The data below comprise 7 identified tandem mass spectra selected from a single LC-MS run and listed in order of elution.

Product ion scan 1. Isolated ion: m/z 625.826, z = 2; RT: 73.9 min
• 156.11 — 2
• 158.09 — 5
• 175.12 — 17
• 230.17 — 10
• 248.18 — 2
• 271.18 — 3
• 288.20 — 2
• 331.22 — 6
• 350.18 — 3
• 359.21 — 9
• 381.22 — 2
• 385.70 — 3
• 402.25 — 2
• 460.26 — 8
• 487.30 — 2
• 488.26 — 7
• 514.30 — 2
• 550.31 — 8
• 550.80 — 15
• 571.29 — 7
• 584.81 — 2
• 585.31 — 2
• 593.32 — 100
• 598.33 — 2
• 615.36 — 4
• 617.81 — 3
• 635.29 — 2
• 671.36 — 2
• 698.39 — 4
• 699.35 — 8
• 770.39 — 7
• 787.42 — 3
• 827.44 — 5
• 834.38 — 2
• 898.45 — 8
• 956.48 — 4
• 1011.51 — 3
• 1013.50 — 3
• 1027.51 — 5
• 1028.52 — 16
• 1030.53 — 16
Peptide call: (+229.16)-EEM(+15.99)QAQLR picked at isotope +1 (very high, 99%)
Calculated mass: 1248.6335 Da
Intensity explained: 70%
Source protein: SUN domain-containing protein 2 (SUN2, Q9UH99)
Location: 479-486
Order not fixed by the main ion series: none
Peak identities: 175.12 y1, 288.20 y2, 487.30 y4, 615.36 y5, 359.21 b1, 488.26 b2, 635.29 b3, 834.38 b5, 158.09 y1-NH3, 271.18 y2-NH3, 598.33 y5-NH3, 698.39 y6-CH4SO, 827.44 y7-CH4SO, 571.29 b3-CH4SO, 699.35 b4-CH4SO, 770.39 b5-CH4SO, 898.45 b6-CH4SO, 331.22 a1, 460.26 a2, 593.32 p-CH4SO++, 230.17 cleaved tag

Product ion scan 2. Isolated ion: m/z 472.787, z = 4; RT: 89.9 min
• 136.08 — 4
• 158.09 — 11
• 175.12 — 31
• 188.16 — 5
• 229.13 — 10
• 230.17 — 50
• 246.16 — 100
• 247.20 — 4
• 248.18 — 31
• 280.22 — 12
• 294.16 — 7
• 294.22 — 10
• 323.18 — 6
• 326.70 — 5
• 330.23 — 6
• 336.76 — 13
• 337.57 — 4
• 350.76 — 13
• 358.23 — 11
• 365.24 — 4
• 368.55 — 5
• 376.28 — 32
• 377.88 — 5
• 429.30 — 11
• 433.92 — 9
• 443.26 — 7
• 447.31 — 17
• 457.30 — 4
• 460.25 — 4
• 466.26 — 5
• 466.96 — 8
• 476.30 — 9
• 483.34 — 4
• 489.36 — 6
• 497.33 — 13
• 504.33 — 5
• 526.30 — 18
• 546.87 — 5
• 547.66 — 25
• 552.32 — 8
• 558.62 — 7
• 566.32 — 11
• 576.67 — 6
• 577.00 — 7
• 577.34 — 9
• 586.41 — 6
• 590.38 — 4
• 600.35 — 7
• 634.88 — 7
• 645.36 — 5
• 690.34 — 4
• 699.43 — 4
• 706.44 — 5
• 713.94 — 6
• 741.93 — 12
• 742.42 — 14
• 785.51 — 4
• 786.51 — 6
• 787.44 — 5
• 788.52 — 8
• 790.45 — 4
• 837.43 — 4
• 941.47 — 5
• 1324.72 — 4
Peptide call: (+229.16)-K(+229.16)IPGRVSTEVDAR picked at isotope +2 (very high, 99%)
Calculated mass: 1885.1151 Da
Intensity explained: 43%
Source protein: Transaldolase (TALDO1, P37837)
Location: 98-110
Order not fixed by the main ion series: P3-R5, V6-S7, T8-E9, V10-D11
Peak identities: 175.12 y1, 246.16 y2, 460.25 y4, 690.34 y6, 294.22 b1++, 350.76 b2++, 337.57 b5+++, 713.94 b9++, 476.30 b9+++, 547.66 b11+++, 158.09 y1-NH3, 229.13 y2-NH3, 497.33 b5-NH3++, 546.87 b6-NH3++, 590.38 b7-NH3++, 230.17 cleaved tag

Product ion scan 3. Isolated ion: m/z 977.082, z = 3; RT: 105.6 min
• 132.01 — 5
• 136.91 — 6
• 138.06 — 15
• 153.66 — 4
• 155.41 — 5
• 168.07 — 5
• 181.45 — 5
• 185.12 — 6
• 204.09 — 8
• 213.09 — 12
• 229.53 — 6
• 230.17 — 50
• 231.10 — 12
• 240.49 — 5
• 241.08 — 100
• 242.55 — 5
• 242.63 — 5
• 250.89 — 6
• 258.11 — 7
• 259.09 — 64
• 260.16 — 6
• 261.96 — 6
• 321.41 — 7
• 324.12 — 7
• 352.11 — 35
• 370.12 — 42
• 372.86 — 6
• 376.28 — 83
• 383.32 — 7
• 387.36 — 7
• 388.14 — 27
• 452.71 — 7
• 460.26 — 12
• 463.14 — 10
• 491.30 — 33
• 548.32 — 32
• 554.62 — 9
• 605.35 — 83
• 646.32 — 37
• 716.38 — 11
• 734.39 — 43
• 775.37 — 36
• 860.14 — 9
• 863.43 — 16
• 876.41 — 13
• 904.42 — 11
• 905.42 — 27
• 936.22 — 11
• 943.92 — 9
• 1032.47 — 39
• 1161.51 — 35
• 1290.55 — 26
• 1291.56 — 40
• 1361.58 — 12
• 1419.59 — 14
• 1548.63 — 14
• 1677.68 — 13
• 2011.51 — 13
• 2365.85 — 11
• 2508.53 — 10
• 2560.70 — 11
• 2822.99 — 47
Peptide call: (+229.16)-TEGEEEQEEEEEEEEEEGGDK(+229.16) picked at isotope +2 (very high, 99%)
Calculated mass: 2926.2253 Da
Intensity explained: 74%
Source protein: Protein canopy homolog 4 (CNPY4, Q8N129)
Location: 213-233
Order not fixed by the main ion series: T1-E2, G3-E4
Peak identities: 376.28 y1, 491.30 y2, 548.32 y3, 605.35 y4, 734.39 y5, 863.43 y6, 460.26 b2, 646.32 b4, 775.37 b5, 904.42 b6, 1032.47 b7, 1161.51 b8, 1290.55 b9, 1419.59 b10, 1548.63 b11, 1677.68 b12, 716.38 y5-H2O, 1361.58 y10-H2O, 876.41 a6, 231.10 EE-CO internal, 241.08 EE-H2O internal, 258.11 EQ internal, 259.09 EE internal, 370.12 EEE-H2O internal, 388.14 EEE internal, 230.17 cleaved tag, 905.42 b6 M+1, 1291.56 b9 M+1

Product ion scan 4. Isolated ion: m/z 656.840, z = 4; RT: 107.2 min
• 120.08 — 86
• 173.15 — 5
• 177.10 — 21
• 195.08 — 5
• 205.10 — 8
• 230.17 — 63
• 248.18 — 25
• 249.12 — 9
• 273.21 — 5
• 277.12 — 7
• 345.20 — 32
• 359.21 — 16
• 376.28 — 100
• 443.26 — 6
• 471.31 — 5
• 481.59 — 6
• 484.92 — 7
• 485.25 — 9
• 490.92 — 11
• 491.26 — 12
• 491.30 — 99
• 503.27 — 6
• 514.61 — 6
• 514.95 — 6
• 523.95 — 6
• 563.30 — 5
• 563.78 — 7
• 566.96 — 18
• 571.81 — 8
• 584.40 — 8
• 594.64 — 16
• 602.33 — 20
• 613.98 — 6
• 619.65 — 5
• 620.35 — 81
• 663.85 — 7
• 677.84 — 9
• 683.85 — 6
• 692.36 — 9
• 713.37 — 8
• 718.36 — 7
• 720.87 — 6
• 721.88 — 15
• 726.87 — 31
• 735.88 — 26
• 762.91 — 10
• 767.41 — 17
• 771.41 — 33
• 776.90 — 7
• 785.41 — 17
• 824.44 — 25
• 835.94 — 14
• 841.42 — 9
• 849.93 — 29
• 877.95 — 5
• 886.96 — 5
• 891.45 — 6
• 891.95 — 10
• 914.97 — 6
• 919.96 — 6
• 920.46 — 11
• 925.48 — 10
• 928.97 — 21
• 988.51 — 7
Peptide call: (+229.16)-DLRRDEQPSGSVETGFEDK(+229.16) picked at isotope +1 (very high, 99%)
Calculated mass: 2622.3291 Da
Intensity explained: 76%
Source protein: Poly(A) RNA polymerase, mitochondrial (MTPAP, Q9NVV4)
Location: 39-57
Order not fixed by the main ion series: L2-D5, E6-Q7, P8-S9
Peak identities: 376.28 y1, 491.30 y2, 620.35 y3, 767.41 y4, 824.44 y5, 925.48 y6, 345.20 b1, 443.26 b5++, 571.81 b7++, 663.85 b9++, 692.36 b10++, 735.88 b11++, 490.92 b11+++, 785.41 b12++, 523.95 b12+++, 849.93 b13++, 566.96 b13+++, 928.97 b15++, 619.65 b15+++, 602.33 y3-H2O, 563.30 b7-NH3++, 683.85 b10-NH3++, 726.87 b11-H2O++, 776.90 b12-NH3++, 841.42 b13-NH3++, 891.45 b14-H2O++, 919.96 b15-H2O++, 920.46 b15-NH3++, 177.10 GF-CO internal, 205.10 GF internal, 249.12 FE-CO internal, 277.12 FE internal, 120.08 immonium F, 230.17 cleaved tag, 491.26 b11+++ M+1, 891.95 b14-H2O++ M+1

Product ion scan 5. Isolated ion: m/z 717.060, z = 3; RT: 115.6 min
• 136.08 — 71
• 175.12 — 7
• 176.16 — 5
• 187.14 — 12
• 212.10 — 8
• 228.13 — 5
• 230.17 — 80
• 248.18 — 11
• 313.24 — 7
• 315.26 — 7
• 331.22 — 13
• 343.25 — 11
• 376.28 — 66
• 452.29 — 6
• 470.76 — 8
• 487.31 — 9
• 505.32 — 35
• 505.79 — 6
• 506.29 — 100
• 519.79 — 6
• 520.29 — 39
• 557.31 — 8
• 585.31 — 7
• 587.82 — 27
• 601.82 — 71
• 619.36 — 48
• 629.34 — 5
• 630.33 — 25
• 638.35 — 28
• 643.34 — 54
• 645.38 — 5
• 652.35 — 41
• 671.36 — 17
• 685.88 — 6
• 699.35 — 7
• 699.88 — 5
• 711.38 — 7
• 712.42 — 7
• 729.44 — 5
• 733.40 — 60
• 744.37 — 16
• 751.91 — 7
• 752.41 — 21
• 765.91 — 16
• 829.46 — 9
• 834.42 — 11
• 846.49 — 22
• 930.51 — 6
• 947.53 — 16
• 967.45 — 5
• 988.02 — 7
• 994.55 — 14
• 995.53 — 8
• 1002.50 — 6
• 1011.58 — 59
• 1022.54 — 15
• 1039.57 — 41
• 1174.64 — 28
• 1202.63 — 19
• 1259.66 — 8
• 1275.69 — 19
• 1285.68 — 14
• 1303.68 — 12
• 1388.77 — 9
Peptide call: (+229.16)-LRTEGD(-18.01)GVYTLNNEK(+229.16) (high, 85%) / something unlisted (very low, 15%)
Calculated mass: 2148.1581 Da
Intensity explained: 68%
Source protein: Haptoglobin (HP, P00738)
Location: 117-131
Order not fixed by the main ion series: R2-E4, G5-G7
Peak identities: 376.28 y1, 505.32 y2, 619.36 y3, 733.40 y4, 846.49 y5, 947.53 y6, 343.25 b1, 729.44 b4, 470.76 b7++, 1039.57 b8, 520.29 b8++, 1202.63 b9, 601.82 b9++, 1303.68 b10, 652.35 b10++, 765.91 b12++, 487.31 y2-H2O, 829.46 y5-NH3, 930.51 y6-NH3, 712.42 b4-NH3, 1022.54 b8-NH3, 1285.68 b10-H2O, 643.34 b10-H2O++, 699.88 b11-H2O++, 315.26 a1, 1011.58 a8, 1174.64 a9, 1275.69 a10, 711.38 p-NH3+++, 228.13 LN internal, 136.08 immonium Y, 230.17 cleaved tag

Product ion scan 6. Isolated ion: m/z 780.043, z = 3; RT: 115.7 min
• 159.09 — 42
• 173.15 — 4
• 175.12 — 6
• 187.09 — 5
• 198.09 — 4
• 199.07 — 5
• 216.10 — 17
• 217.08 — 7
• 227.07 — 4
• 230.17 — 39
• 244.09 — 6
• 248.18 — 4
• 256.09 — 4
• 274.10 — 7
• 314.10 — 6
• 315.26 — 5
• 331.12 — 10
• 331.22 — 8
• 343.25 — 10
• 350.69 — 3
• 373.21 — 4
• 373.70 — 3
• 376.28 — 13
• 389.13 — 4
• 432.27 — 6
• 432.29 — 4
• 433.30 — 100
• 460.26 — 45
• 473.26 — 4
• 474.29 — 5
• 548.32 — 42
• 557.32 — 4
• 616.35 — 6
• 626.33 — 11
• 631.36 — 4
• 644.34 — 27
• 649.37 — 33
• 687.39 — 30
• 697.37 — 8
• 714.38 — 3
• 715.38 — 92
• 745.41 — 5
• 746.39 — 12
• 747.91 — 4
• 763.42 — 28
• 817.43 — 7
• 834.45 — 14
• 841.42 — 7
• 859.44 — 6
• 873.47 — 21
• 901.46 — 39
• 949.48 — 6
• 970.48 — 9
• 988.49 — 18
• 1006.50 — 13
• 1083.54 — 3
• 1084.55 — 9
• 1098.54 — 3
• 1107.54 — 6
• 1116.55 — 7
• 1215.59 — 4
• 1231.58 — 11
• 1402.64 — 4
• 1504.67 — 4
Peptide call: (+229.16)-TEPSAWSQDTGDANTN(+0.98)GK(+229.16) (very high, 99%)
Calculated mass: 2337.1126 Da
Intensity explained: 88%
Source protein: Protein LYRIC (MTDH, Q86UE4)
Location: 317-334
Order not fixed by the main ion series: none
Peak identities: 376.28 y1, 433.30 y2, 548.32 y3, 649.37 y4, 763.42 y5, 834.45 y6, 949.48 y7, 1006.50 y8, 1107.54 y9, 331.22 b1, 460.26 b2, 557.32 b3, 644.34 b4, 715.38 b5, 901.46 b6, 988.49 b7, 1116.55 b8, 1231.58 b9, 1504.67 b12, 631.36 y4-H2O, 745.41 y5-H2O, 746.39 y5-NH3, 373.21 y5-H2O++, 373.70 y5-NH3++, 817.43 y6-NH3, 626.33 b4-H2O, 697.37 b5-H2O, 970.48 b7-H2O, 1098.54 b8-H2O, 432.27 a2, 616.35 a4, 687.39 a5, 873.47 a6, 198.09 SQ-H2O internal, 199.07 DT-H2O internal, 216.10 SQ internal, 217.08 DT internal, 244.09 QD internal, 256.09 DTG-H2O internal, 274.10 DTG internal, 331.12 SQD internal, 389.13 DTGD internal, 159.09 immonium W, 230.17 cleaved tag

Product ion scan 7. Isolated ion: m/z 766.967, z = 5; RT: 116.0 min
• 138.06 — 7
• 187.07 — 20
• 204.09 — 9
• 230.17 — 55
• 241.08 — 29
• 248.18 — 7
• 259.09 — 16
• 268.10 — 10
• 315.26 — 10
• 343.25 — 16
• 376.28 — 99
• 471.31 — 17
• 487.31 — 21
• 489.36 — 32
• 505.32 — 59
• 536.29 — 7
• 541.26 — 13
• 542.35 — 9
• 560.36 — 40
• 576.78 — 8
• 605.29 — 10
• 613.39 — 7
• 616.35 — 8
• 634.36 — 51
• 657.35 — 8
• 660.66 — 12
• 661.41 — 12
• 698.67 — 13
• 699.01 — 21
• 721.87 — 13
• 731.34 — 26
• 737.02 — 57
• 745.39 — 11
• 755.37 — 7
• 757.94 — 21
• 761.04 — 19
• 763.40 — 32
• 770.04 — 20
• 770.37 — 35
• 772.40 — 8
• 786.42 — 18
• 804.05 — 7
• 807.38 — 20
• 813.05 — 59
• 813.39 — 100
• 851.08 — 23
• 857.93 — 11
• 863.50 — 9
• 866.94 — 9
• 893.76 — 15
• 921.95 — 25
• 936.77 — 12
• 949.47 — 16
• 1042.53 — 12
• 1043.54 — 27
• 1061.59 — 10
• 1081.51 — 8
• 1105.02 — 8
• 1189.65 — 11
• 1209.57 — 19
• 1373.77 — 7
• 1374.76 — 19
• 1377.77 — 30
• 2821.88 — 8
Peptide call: (+229.16)-VAQREEELEETGNQHNDVEIEEAGEEEEK(+229.16) picked at isotope +3 (high, 95%)
Calculated mass: 3826.8023 Da
Intensity explained: 62%
Source protein: Pinin (PNN, Q9H307)
Location: 312-340
Order not fixed by the main ion series: V1-E7, L8-E9, G12-N13, I20-E21, G24-E25
Peak identities: 376.28 y1, 505.32 y2, 634.36 y3, 763.40 y4, 949.47 y6, 536.29 b7++, 657.35 b9++, 721.87 b10++, 772.40 b11++, 857.93 b13++, 921.95 b14++, 660.66 b15+++, 698.67 b16+++, 1105.02 b17++, 737.02 b17+++, 770.04 b18+++, 813.05 b19+++, 893.76 b21+++, 936.77 b22+++, 487.31 y2-H2O, 616.35 y3-H2O, 745.39 y4-H2O, 187.07 GE internal, 241.08 EE-H2O internal, 259.09 EE internal, 230.17 cleaved tag, 699.01 b16+++ M+1, 770.37 b18+++ M+1, 813.39 b19+++ M+1

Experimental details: Sample organism: Homo sapiens. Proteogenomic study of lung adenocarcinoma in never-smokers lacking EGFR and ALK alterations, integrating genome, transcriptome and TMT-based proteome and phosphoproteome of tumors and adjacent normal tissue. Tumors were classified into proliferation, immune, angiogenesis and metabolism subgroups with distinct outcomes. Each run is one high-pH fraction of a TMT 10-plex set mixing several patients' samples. Experimental condition: material: lung tissue; clinical group: never-smoker lung adenocarcinoma without EGFR or ALK alteration; extract: tryptic peptides, high-pH reversed-phase fraction, global proteome; fraction: 10. enzyme=trypsin. The instrument was Q Exactive, and the fragmentation method was HCD.